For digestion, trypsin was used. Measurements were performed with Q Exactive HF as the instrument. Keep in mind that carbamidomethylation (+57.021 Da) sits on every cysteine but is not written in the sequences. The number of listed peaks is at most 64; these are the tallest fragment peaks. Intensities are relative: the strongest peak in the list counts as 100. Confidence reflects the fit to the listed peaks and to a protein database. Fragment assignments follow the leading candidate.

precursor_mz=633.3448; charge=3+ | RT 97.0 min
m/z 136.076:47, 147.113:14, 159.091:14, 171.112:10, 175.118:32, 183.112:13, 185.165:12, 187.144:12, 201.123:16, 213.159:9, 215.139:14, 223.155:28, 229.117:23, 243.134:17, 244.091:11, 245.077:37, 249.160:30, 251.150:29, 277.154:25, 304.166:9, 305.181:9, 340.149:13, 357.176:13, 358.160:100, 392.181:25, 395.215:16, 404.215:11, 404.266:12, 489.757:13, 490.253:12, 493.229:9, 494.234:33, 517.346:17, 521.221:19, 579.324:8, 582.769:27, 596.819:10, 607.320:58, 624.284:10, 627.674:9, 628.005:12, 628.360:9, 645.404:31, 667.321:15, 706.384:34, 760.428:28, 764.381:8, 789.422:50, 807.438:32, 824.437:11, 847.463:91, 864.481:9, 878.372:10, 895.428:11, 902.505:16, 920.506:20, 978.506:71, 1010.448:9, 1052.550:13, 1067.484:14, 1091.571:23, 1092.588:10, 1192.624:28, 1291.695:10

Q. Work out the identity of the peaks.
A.
- y1, 175.118
- y3, 404.266
- y4, 517.346
- y5, 645.404
- y6, 760.428
- y7, 847.463
- y8, 978.506
- y8^2+, 489.757
- y9, 1091.571
- y10, 1192.624
- y10^2+, 596.819
- y11, 1291.695
- y14^2+, 824.437
- b2, 251.150
- b4, 494.234
- b5, 607.320
- b5^2+, 304.166
- b6, 706.384
- b7, 807.438
- b7^2+, 404.215
- b8, 920.506
- b7-18, 789.422
- b7-18^2+, 395.215
- b8-18, 902.505
- a2, 223.155
- a5, 579.324
- p-17^3+, 627.674
- int(VT-18), 183.112
- int(IV-28), 185.165
- int(TL-28), 187.144
- int(VT), 201.123
- int(IV), 213.159
- int(TL), 215.139
- int(EI), 243.134
- int(NE), 244.091
- int(LNE), 357.176
- p-17^3+ isotope, 628.005

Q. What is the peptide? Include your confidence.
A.
* HLNEIVTLMSDQLTKR, high, 99%

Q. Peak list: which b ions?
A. b2, b4, b5, b6, b7 and b8.

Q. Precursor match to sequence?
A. The error is +1.8 ppm relative to the theoretical m/z of 633.3437.